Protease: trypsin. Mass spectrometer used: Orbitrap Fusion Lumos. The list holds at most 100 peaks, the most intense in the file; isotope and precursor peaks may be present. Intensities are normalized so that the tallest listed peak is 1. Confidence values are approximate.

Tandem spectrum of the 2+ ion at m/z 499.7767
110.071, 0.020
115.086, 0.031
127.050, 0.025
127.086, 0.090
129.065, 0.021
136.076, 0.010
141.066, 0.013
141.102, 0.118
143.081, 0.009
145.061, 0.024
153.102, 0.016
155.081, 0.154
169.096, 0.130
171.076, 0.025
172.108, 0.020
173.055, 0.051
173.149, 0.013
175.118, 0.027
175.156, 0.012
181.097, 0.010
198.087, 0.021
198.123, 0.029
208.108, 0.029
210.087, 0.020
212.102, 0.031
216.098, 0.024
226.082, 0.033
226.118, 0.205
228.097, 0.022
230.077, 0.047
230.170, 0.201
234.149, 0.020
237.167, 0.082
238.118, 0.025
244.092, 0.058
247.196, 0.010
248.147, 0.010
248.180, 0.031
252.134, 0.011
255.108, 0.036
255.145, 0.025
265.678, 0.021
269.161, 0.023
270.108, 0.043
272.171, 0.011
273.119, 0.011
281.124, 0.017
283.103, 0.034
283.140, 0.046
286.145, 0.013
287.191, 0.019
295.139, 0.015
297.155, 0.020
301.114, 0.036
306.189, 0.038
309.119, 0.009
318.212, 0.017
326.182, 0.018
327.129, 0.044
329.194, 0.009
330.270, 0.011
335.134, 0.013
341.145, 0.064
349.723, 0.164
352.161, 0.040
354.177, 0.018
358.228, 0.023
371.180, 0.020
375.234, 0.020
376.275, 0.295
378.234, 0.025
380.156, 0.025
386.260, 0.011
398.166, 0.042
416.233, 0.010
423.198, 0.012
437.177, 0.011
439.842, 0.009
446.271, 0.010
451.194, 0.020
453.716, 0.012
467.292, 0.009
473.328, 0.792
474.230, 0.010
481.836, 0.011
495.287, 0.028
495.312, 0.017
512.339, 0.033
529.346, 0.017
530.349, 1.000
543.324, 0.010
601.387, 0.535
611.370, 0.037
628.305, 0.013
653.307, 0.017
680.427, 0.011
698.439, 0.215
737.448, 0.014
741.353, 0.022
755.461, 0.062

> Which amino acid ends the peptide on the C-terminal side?
K, lysine.

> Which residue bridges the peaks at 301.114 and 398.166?
The distance between the peaks is 97.052, which fits the residue mass of proline (P), 97.053.

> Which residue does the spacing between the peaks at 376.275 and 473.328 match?
For a gap of 97.053, the match is proline (P), with residue mass 97.053.

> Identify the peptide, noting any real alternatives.
GDAGPAGPK(+229.16) [0.99]

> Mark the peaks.
y3 at 530.349 | y2 at 473.328 | y4 at 601.387 | y1 at 376.275 | y5 at 698.439 | int. AGP at 226.118 | intact tag at 230.170 | y5^2 at 349.723 | int. GP at 155.081 | int. PA at 169.096 | int. PA-CO at 141.102 | int. GP-CO at 127.086 | int. DAGP at 341.145 | y6 at 755.461 | b3 at 244.092 | b2 at 173.055 | int. GPAG at 283.140 | b5 at 398.166 | b4 at 301.114 | b4-H2O at 283.103 | y3-H2O at 512.339 | b3-H2O at 226.082 | b5-H2O at 380.156 | y6^2 at 378.234 | a2 at 145.061 | a3 at 216.098 | int. AG at 129.065 | int. AGPA at 297.155 | b6-H2O at 451.194 | a4 at 273.119